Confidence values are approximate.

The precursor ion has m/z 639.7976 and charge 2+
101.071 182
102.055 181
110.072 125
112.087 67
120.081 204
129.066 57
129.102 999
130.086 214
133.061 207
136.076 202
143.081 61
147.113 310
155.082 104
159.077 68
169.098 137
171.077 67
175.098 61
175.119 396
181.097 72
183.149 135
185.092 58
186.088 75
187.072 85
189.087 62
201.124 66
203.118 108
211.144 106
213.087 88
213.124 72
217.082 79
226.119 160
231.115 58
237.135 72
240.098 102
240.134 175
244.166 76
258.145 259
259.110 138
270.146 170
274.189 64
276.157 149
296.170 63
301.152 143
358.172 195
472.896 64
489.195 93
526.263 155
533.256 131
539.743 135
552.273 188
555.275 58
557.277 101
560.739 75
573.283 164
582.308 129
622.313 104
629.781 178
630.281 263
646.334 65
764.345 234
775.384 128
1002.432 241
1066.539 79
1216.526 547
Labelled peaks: 147.113: y1; 276.157: y2; 764.345: y6; 258.145: b2; 129.102: y1-H2O; 130.086: y1-NH3; 240.134: b2-H2O; 101.071: imm Q; 102.055: imm E; 120.081: imm F
Matches:
#1 KEQEPDFEEK (very high)
PTMs: none; Molecular formula: C55H83N13O22; Theoretical neutral mass: 1277.5776 Da; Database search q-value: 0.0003; Source protein: Zinc finger CCCH domain-containing protein 18 (ZC3H18, Q86VM9); Residues: 319-328; Taxon: Homo sapiens; Neutral mass: 1277.581 Da; Residues whose order the peaks leave open: K1-E2, Q3-E4, P5-E8

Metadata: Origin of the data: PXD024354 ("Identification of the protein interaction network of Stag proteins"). The sample originates from Homo sapiens. Sample details: strain: HCT116 RAD21-mAID-mClover OsTIR1; material: chromatin-bound protein immunoprecipitate. The proteins were cleaved with trypsin. Analysis was carried out on Q Exactive. Fragments with a clear isotope pattern were recalculated as singly charged ions.